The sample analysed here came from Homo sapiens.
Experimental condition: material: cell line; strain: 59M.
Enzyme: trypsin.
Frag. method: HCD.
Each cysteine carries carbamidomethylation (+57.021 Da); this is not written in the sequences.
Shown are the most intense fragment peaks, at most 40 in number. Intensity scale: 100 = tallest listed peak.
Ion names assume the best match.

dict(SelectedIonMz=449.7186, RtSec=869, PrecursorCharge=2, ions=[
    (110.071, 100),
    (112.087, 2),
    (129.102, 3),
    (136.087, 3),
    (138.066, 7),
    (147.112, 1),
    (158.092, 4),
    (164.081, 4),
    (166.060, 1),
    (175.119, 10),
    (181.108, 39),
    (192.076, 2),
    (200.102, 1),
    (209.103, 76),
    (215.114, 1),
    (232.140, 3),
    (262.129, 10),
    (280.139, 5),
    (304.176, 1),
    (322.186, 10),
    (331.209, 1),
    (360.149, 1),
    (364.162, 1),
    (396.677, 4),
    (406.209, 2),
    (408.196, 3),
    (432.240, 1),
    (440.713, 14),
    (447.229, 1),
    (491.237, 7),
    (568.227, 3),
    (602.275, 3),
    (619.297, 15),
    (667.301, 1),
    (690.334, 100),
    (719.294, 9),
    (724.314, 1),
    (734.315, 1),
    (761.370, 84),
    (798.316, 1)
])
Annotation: 175.119 is y1, 232.140 is y2, 331.209 is y3, 491.237 is y4, 619.297 is y5, 690.334 is y6, 761.370 is y7, 209.103 is b2, 280.139 is b3, 408.196 is b4, 568.227 is b5, 667.301 is b6, 724.314 is b7, 158.092 is y1-NH3, 215.114 is y2-NH3, 602.275 is y5-NH3, 262.129 is b3-H2O, 181.108 is a2, 440.713 is parent-H2O²⁺, 200.102 is int AQ, 110.071 is Imm-H, 112.087 is Imm-R-NH3
Peptide call: HAAQCVGR 99%
Modified residues: only the fixed ones | Formula: C35H59N15O11S | Calculated monoisotopic mass: 897.4239 Da | Error: -1.4 ppm | Share of listed intensity explained: 90% | Cleavages seen: 7 of 7 | Neutral mass: 897.423 Da | Residues the ladder does not order: none